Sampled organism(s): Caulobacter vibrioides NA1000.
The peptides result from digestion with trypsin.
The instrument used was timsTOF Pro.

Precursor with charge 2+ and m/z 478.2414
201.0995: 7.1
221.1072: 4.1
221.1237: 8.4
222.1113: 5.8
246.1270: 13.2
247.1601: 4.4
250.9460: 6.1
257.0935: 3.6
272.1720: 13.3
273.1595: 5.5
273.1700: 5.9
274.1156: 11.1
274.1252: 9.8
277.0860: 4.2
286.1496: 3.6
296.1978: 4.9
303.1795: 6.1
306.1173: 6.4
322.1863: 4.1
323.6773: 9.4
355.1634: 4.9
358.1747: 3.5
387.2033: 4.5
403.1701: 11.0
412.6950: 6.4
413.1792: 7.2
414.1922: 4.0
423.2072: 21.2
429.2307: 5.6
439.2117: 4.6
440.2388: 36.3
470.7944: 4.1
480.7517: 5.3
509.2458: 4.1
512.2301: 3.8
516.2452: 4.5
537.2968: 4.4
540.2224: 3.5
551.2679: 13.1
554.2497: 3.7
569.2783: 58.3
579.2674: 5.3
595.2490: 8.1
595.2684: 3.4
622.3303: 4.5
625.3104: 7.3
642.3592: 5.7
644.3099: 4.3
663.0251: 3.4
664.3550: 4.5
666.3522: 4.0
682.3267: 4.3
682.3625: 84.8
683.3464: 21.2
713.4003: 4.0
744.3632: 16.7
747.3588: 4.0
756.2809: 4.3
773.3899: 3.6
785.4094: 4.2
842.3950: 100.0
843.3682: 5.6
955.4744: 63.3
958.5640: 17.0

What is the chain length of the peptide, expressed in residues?
It contains 8 residues.

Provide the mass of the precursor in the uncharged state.
954.468 Da, from (m/z − 1.00728) × 2.

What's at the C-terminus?
Residue: arginine (R).

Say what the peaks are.
246.1270 a2, 274.1252 b2, 286.1496 y3-NH3, 303.1795 y3, 387.2033 b3, 412.6950 y7-H2O²⁺, 413.1792 y7-NH3²⁺, 423.2072 y4-NH3, 440.2388 y4, 516.2452 b4, 540.2224 internal-C(+57.02)IEH, 551.2679 y5-H2O, 569.2783 y5, 664.3550 y6-H2O, 682.3625 y6, 842.3950 y7, 955.4744 p

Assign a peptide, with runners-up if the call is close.
IC(+57.02)IEHGAR
Certainty: 0.99

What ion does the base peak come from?
The ion y7 gives the peak at m/z 842.3950; it corresponds to the last 7 residues (CIEHGAR), charge 1+.

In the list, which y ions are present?
y3, y4, y5, y6 and y7.

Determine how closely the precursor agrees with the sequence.
Using the theoretical m/z of 478.2425, one obtains an error of -2.4 ppm.